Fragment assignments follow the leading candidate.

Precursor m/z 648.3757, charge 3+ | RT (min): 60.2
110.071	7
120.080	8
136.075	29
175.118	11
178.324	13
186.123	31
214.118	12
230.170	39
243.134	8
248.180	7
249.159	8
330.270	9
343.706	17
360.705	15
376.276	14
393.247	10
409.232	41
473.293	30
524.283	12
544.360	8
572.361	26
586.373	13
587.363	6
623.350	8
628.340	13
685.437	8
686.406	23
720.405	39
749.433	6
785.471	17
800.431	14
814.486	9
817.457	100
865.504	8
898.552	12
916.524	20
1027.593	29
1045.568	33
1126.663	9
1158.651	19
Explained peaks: 175.12: y1 +R, 524.28: y4 +VYS, 623.35: y5 +V, 720.41: y6 +P, 360.71: y6(2+), 817.46: y7 +P, 409.23: y7(2+), 916.52: y8 +V, 1045.57: y9 +E, 1158.65: y10 +L, 865.50: y13(2+) +DK[TMT6plex]V, 214.12: b2 +NV, 686.41: b4 +DK[TMT6plex], 343.71: b4(2+), 785.47: b5 +V, 898.55: b6 +L, 1027.59: b7 +E, 1126.66: b8 +V, 800.43: y7-NH3, 186.12: a2, 243.13: internal-LE, 393.25: internal-VPPV, 473.29: internal-DK[TMT6plex], 572.36: internal-VDK[TMT6plex], 136.08: Y immonium, 230.17: intact tag
Possible peptides: {"NVDK[TMT6plex]VLEVPPVVYSR": "99%"}
Modifications: a TMT 6/10/11-plex tag on K4
Monoisotopic mass: 1942.1091 Da
Mass error: -1.9 ppm
Share of listed intensity explained: 83%
From protein: Cytosolic acyl coenzyme A thioester hydrolase (ACOT7, O00154)
Measured neutral mass: 1942.105 Da

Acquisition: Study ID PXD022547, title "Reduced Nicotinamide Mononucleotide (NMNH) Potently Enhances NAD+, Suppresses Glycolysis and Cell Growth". This one is from Homo sapiens. Sample conditions: material: cultured cells. Enzyme: trypsin. Acquired on Orbitrap Fusion Lumos with HCD.